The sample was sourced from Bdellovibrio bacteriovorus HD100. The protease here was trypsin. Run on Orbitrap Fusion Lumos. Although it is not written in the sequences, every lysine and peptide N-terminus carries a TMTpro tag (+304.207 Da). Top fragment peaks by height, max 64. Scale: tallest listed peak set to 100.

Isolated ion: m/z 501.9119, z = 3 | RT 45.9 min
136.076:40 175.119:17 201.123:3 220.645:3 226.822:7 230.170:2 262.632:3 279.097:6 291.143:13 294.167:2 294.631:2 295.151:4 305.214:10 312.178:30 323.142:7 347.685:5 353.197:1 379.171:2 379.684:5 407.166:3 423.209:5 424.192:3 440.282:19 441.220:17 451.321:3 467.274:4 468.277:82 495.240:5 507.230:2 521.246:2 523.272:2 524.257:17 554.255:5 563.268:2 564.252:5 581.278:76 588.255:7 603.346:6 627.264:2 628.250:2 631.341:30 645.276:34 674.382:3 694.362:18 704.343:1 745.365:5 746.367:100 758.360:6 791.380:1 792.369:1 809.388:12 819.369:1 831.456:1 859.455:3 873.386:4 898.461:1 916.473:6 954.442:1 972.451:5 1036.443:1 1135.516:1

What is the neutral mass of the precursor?
Subtract 1.00728 from the m/z and multiply the result by 3: 1502.714 Da.

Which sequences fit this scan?
#1 YYDLGM(ox)EHR, 99%

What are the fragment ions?
immonium Y	136.08
y1	175.12
y4-CH4SO++	262.63
int. YD	279.10
y5-CH4SO++	291.14
y2-H2O	294.17
y4++	294.63
y2-NH3	295.15
whole tag	305.21
y2	312.18
y5++	323.14
y6-CH4SO++	347.69
y6++	379.68
y3-H2O	423.21
y3-NH3	424.19
a1	440.28
y3	441.22
b1	468.28
y4-CH4SO	524.26
y5-CH4SO	581.28
y4	588.26
a2	603.35
y5-H2O	627.26
y5-NH3	628.25
b2	631.34
y5	645.28
y6-CH4SO	694.36
b3	746.37
y6	758.36
y7-CH4SO	809.39
a4	831.46
b4	859.46
y7	873.39
b5-H2O	898.46
b5	916.47
y8-CH4SO	972.45
y8	1036.44